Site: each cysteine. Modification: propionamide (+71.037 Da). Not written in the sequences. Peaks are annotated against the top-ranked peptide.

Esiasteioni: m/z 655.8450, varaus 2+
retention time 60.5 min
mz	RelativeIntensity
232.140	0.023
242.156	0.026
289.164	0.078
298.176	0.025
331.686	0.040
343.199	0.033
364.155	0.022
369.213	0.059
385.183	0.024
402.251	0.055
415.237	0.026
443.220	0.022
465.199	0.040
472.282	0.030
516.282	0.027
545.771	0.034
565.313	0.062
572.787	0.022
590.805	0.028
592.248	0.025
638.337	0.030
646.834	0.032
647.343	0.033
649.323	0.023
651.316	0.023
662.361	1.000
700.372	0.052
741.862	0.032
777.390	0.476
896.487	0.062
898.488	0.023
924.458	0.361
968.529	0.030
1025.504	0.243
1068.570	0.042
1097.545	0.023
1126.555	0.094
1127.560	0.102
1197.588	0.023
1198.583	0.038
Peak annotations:
y2 232.140
y3 289.164
y4 402.251
y5 565.313
y6 662.361
y6²⁺ 331.686
y7 777.390
y8 924.458
y9 1025.504
y10 1126.555
y11 1197.588
b6 649.323
b4-H2O 369.213
b5-H2O 516.282
prec-H2O²⁺ 646.834
int. TTFD 465.199
y10 isotope 1127.560
Best match: LATTFDPYLGGR, 99%
Modifications: none; Molecular formula: C60H91N15O18; Theoretical neutral mass: 1309.6667 Da; Error: +6.7 ppm; Matched intensity: 79%; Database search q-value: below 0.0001; Protein: Heat shock 70 kDa protein 4L (HSPA4L, O95757); Protein's organism: Homo sapiens; Precursor neutral mass: 1309.675 Da; Cleavage: one end was not made by the enzyme; Order not fixed by the main ion series: G11-R12

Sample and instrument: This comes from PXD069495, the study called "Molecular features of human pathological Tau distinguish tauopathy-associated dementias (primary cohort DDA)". Sample organism: Homo sapiens. Sample conditions: material: cerebral cortex; clinical group: Alzheimer disease; extract: sarkosyl-insoluble fraction. The protease used was trypsin. MS used: timsTOF Pro.